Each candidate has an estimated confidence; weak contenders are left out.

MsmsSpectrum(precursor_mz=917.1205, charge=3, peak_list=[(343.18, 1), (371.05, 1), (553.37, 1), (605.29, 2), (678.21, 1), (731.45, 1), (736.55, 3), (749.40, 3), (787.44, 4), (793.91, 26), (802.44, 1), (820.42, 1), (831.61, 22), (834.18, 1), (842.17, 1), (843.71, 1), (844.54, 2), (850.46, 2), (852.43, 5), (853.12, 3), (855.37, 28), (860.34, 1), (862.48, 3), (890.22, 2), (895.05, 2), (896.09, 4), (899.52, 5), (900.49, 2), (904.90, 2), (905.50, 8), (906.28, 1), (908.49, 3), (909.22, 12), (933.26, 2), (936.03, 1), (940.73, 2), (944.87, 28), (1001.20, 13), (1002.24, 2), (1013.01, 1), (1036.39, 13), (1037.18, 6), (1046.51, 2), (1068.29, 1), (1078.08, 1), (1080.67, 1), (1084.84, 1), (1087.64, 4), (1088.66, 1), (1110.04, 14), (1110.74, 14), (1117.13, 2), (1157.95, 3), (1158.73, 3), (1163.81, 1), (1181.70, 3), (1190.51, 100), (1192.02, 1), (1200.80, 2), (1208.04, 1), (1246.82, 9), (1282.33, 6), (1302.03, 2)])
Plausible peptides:
1) GEAIC[Carbamidomethyl]M[Oxidation]AIALMTTAVISTC[Carbamidomethyl]DHGIVAK | 99%
PTMs: carbamidomethylation on C5, oxidation on M6 and carbamidomethylation on C19
Calculated monoisotopic mass: 2748.3319 Da
Precursor error: +2.8 ppm
Explained intensity: 78%
Bond coverage: 12 of 25
Protein match: H/ACA ribonucleoprotein complex subunit DKC1 (DKC1, O60832)
Residues: 340-365
Assignments:
m/z 1190.51: y22++
m/z 855.37: y24+++
m/z 944.87: y18++
m/z 793.91: y22+++
m/z 831.61: y23+++
m/z 1110.04: y21++
m/z 1001.20: y19++
m/z 1036.39: y20++
m/z 909.22: y17++
m/z 1246.82: y23++
m/z 905.50: a9+
m/z 1282.33: y24++
m/z 852.43: y16++
m/z 899.52: y8+
m/z 1087.64: y10+
m/z 862.48: b8+
m/z 736.55: y14++
m/z 749.40: b7+
m/z 844.54: b8-H2O+
m/z 1046.51: b10+
m/z 900.49: y8+ isotope
m/z 1088.66: y10+ isotope

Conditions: The sample derives from Homo sapiens. The mass spectrometer was LTQ FT. Fragment masses are of low resolution, good to about 0.5 m/z.